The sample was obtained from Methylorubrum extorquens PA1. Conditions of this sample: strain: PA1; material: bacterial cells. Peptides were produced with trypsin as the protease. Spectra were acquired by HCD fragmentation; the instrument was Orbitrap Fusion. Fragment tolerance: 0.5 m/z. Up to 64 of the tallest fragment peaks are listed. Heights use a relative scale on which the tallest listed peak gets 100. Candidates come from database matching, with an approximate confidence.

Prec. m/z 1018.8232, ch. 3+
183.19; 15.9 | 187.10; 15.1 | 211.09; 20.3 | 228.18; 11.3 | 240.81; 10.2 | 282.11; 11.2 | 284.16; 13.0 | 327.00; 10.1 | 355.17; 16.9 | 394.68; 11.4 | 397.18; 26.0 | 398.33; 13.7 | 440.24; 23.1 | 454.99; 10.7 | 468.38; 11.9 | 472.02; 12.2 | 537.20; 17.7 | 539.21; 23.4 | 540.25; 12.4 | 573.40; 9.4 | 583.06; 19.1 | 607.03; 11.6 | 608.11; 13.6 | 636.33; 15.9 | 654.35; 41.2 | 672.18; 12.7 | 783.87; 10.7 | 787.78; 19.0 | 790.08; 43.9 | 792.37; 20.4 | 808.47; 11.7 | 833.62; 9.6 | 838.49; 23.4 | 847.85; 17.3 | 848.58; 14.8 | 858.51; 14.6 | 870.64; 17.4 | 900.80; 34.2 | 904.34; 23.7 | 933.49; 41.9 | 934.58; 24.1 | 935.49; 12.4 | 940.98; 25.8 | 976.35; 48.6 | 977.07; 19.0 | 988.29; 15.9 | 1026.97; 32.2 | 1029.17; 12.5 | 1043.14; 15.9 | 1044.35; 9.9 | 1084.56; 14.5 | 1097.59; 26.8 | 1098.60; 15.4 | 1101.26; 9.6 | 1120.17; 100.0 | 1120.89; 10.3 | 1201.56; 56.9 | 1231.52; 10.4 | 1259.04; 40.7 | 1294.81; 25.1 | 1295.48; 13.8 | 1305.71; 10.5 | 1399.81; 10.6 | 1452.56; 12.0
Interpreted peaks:
833.62 y8
1097.59 y10
790.08 y15^2
847.85 y16^2
1026.97 y20^2
1201.56 y23^2
1259.04 y24^2
900.80 y26^3
933.49 y27^3
355.17 b4
468.38 b5
539.21 b6
654.35 b7
787.78 b16^2
636.33 b7-H2O
440.24 a5
976.35 y19^2 or y28^3
1098.60 y10 M+1
Shortlist:
1) AGEPLADYADTAADDPATLVYTSGTTSRPK (90%)
Modified residues: none
Molecular formula: C131H204N34O50
Mass error: +0.4 ppm
Intensity explained: 40%
Observed mass: 3053.448 Da
Stretches of unproven order: A1-E3, Y8-D10, T11-D14, A17-V20, Y21-T22, S23-K30